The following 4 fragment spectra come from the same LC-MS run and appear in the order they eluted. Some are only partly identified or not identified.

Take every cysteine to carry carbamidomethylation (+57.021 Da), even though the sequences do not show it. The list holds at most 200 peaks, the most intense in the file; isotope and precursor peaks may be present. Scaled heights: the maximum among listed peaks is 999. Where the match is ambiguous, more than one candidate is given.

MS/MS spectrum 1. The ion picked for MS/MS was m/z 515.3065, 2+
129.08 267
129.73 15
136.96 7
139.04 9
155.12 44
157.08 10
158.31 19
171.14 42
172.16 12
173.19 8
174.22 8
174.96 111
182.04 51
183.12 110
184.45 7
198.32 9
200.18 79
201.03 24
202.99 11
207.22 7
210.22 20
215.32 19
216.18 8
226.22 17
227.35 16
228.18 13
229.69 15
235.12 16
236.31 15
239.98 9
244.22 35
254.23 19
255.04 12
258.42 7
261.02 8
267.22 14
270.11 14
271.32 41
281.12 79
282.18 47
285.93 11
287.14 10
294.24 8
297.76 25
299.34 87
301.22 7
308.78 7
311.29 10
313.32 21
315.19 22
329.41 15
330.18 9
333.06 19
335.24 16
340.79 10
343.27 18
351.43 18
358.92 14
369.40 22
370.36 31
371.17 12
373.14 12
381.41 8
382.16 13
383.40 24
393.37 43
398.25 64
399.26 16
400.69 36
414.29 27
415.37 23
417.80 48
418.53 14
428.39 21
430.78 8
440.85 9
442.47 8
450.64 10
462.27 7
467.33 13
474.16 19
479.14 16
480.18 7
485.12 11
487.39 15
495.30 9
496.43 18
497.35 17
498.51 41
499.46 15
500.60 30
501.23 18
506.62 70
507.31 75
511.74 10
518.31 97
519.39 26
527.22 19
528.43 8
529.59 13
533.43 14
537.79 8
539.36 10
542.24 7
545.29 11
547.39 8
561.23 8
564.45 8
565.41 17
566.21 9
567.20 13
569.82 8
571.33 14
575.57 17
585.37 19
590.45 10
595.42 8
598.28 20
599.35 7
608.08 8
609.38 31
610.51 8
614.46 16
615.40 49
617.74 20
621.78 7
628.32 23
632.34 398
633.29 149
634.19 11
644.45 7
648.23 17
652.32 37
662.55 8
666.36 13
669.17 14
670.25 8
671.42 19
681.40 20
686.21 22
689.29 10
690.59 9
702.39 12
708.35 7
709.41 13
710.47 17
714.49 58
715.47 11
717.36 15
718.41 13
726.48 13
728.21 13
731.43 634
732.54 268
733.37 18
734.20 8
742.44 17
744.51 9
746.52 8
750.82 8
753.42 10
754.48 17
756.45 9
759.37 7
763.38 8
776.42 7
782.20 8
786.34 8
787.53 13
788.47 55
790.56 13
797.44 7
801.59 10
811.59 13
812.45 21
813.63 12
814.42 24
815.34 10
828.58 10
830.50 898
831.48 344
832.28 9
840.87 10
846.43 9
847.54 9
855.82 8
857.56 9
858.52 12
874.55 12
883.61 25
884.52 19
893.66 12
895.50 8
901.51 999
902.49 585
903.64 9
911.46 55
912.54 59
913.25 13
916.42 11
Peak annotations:
174.96 → y1 +R
518.31 → y4 +TLE
632.34 → y5 +N
731.43 → y6 +V
830.50 → y7 +V
901.51 → y8 +A
200.18 → b2 +KA
299.34 → b3 +V
398.25 → b4 +V
615.40 → y5-NH3
812.45 → y7-H2O
883.61 → y8-H2O
183.12 → b2-NH3
281.12 → b3-H2O
271.32 → a3
399.26 → b4 isotope
519.39 → y4 isotope
633.29 → y5 isotope
732.54 → y6 isotope
813.63 → y7-H2O isotope
831.48 → y7 isotope
902.49 → y8 isotope
Candidate: KAVVNTLER (confidence 0.95)
Intensity explained: 62%
Bond coverage: 6 of 8
Measured neutral mass: 1028.598 Da

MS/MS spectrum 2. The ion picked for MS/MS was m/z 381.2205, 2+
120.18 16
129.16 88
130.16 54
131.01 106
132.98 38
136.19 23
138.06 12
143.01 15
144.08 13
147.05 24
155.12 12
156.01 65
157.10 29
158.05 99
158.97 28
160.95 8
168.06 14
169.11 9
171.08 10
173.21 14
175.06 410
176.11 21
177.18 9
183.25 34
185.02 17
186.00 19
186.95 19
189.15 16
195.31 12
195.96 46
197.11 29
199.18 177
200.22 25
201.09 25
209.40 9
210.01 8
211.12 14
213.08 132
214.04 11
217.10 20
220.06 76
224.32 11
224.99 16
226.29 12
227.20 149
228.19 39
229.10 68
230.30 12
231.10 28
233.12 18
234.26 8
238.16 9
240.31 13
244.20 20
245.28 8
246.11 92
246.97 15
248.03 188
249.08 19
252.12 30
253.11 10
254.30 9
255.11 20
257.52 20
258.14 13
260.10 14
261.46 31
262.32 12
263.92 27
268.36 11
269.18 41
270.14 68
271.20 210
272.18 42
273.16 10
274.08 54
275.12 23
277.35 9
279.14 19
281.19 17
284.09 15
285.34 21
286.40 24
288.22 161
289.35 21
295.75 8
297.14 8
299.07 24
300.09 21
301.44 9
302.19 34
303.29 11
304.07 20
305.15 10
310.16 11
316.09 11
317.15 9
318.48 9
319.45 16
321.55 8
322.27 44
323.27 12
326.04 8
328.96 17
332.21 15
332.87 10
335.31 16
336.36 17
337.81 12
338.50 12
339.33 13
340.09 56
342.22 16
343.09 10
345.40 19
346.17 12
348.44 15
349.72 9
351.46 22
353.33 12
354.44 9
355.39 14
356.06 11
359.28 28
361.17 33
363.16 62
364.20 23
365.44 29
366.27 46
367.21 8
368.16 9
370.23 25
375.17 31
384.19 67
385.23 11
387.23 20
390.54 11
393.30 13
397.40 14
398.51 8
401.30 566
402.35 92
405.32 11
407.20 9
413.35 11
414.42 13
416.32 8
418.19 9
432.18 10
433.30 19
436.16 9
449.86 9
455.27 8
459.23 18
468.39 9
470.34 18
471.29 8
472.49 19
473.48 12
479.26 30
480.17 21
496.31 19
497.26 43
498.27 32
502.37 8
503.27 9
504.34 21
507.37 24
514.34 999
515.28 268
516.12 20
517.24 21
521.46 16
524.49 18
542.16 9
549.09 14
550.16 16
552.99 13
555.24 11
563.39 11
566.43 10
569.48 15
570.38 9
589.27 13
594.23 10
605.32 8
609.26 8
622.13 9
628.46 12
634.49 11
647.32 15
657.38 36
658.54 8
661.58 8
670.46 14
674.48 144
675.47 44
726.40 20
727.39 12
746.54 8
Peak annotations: no assignments
Candidate: unassigned
Measured neutral mass: 760.426 Da

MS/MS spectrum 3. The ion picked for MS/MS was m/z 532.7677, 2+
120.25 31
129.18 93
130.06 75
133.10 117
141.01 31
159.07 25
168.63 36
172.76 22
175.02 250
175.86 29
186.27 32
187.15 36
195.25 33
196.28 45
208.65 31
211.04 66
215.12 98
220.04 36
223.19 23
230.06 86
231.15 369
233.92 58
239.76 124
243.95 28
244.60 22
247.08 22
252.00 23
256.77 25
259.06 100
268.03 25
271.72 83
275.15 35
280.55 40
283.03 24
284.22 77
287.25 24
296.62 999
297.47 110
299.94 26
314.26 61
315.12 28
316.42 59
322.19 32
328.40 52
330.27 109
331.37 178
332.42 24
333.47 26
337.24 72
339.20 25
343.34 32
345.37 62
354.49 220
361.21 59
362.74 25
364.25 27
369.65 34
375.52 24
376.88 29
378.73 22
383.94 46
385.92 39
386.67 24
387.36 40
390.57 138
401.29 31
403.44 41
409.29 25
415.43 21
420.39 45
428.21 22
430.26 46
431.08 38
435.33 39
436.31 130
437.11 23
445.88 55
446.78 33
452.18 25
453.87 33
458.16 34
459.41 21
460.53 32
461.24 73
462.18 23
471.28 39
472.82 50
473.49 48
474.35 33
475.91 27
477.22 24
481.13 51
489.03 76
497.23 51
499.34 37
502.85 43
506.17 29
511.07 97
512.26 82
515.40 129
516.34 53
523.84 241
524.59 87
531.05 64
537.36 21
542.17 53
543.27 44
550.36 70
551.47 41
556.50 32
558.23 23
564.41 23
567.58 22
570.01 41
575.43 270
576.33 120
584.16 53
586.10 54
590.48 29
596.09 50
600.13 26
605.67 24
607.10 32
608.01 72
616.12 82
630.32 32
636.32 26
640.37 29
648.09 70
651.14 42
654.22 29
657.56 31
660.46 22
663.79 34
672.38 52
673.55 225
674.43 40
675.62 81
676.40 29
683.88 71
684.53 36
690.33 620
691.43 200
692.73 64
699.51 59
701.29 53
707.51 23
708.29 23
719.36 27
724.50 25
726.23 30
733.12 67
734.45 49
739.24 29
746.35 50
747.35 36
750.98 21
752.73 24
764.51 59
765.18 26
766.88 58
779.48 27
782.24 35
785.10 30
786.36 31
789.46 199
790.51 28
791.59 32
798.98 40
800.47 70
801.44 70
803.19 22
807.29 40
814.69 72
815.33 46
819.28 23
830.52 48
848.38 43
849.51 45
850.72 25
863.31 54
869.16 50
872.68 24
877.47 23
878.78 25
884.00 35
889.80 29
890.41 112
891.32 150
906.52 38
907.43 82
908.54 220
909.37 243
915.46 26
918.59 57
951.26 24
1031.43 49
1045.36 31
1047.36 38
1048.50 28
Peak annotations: no assignments
Candidate: unidentified
Measured neutral mass: 1063.521 Da

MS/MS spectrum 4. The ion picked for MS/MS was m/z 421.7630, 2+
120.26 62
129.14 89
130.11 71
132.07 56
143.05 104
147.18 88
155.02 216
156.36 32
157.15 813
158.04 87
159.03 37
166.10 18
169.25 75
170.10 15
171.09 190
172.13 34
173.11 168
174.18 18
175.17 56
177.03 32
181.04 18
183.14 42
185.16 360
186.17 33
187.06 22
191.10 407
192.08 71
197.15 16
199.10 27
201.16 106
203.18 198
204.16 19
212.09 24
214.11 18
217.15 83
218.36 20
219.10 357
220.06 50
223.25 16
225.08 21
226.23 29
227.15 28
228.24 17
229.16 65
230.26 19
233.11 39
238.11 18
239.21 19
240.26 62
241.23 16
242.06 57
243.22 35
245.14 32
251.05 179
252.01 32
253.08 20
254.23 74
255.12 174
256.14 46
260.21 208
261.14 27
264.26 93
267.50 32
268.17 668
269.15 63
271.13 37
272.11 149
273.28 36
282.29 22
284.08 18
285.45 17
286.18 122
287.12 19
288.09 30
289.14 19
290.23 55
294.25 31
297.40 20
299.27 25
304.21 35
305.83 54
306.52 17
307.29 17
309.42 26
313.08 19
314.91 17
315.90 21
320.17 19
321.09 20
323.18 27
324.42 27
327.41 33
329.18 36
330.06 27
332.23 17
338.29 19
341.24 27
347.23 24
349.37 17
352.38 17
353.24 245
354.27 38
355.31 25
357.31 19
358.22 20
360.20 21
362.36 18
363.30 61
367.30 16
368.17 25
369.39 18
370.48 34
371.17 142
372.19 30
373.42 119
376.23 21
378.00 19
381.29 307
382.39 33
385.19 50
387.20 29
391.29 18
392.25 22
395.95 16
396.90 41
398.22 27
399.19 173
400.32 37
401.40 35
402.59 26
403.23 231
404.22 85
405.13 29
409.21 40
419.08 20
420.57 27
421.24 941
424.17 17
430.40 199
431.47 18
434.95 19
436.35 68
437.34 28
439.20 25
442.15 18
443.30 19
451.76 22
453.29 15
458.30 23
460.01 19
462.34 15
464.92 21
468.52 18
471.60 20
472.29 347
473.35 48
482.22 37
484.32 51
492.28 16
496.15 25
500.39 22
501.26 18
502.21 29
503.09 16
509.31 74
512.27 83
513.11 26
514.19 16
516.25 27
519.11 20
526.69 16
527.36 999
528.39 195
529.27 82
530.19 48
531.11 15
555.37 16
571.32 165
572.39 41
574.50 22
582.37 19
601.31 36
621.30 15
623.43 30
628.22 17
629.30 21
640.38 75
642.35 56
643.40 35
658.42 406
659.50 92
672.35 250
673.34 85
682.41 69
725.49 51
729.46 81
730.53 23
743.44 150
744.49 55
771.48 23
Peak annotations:
147.18 → y1 +K
260.21 → y2 +L
373.42 → y3 +L
430.40 → y4 +G
527.36 → y5 +P
264.26 → y5++
658.42 → y6 +M
771.48 → y7 +L
185.16 → b2 +AL
129.14 → y1-H2O
157.15 → a2
431.47 → y4 isotope
528.39 → y5 isotope
659.50 → y6 isotope
Candidate: ALMPGLLK (confidence 0.90)
Intensity explained: 25%
Bond coverage: 7 of 7
Measured neutral mass: 841.511 Da

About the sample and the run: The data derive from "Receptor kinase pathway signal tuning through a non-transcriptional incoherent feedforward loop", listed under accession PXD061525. The sample under study is from Arabidopsis thaliana. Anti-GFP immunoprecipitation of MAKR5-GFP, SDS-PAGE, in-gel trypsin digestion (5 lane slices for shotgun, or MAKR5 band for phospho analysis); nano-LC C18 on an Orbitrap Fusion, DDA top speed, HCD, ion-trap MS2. Conditions of this sample: treatment: CLE45 peptide; material: roots; dose: 20 nM; time: 3 h treatment; extract: anti-GFP immunoprecipitate, gel lane 15-250 kDa. Cleaved with trypsin. Measurements were performed with Orbitrap Fusion as the instrument. Fragment tolerance: 0.5 m/z.